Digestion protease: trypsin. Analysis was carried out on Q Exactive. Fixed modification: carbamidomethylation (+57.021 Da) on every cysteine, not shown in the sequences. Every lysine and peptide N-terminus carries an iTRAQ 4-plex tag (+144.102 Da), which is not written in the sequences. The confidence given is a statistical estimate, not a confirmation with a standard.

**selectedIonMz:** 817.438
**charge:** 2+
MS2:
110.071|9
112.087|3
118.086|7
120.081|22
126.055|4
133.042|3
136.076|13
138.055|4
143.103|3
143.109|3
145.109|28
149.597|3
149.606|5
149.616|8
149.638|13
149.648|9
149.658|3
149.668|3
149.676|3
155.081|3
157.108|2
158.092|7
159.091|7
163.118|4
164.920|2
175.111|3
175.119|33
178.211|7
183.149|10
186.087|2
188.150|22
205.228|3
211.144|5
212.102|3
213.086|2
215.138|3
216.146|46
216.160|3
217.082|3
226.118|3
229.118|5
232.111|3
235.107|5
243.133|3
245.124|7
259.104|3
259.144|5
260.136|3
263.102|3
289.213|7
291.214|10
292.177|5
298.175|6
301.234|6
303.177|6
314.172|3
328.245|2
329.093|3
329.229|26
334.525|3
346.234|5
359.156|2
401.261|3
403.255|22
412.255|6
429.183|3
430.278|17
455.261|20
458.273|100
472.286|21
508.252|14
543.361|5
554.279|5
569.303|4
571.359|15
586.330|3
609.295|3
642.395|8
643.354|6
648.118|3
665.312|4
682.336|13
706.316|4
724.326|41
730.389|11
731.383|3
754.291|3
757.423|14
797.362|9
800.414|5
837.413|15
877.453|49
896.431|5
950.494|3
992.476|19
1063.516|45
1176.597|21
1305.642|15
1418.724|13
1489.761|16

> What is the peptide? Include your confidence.
  ALEIADFSGNPLSR | near certain

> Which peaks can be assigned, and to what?
175.12: y1
472.29: y4
586.33: y5
643.35: y6
730.39: y7
877.45: y8
992.48: y9
1063.52: y10
1176.60: y11
1305.64: y12
1418.72: y13
216.15: b1
329.23: b2
458.27: b3
571.36: b4
642.40: b5
757.42: b6
157.11: y1-H2O
158.09: y1-NH3
245.12: y2-NH3
455.26: y4-NH3
569.30: y5-NH3
188.15: a1
301.23: a2
430.28: a3
543.36: a4
183.15: int(PL-CO)
211.14: int(PL)
212.10: int(NP)
215.14: int(LE-CO)
235.11: int(FS)
243.13: int(LE)
259.10: int(SGN)
263.10: int(DF)
298.18: int(PLS)
314.17: int(EIA)
112.09: imm. R-NH3
120.08: imm. F
145.11: tag ion

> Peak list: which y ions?
y1, y4, y5, y6, y7, y8, y9, y10, y11, y12 and y13.

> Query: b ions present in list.
b1, b2, b3, b4, b5 and b6.

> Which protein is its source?
Protein scribble homolog (Scrib, Q80U72), residues 106 to 119.